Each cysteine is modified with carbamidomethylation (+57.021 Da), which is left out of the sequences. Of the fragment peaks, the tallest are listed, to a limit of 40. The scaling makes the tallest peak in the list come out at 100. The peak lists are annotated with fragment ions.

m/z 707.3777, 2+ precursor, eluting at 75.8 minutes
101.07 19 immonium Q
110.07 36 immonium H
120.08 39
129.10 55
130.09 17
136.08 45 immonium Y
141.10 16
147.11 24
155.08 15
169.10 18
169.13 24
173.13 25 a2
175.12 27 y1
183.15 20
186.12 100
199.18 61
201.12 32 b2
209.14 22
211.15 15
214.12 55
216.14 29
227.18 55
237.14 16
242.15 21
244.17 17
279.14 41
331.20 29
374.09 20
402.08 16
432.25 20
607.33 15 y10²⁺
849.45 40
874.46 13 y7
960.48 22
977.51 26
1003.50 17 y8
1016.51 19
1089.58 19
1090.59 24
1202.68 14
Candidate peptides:
1) LSPLEAYQHISR - 90%
Error: -0.3 ppm
Share of listed intensity explained: 20%
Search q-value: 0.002
Protein's organism: Candida albicans
Neutral mass: 1412.741 Da

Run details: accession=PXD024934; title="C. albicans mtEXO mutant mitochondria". The specimen is from Candida albicans. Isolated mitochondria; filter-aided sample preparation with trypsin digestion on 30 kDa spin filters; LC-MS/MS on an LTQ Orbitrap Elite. Experimental condition: material: isolated mitochondria; extract: FASP trypsin digest. For digestion, trypsin was used. Instrument used: LTQ Orbitrap Elite. Fragmentation used: HCD.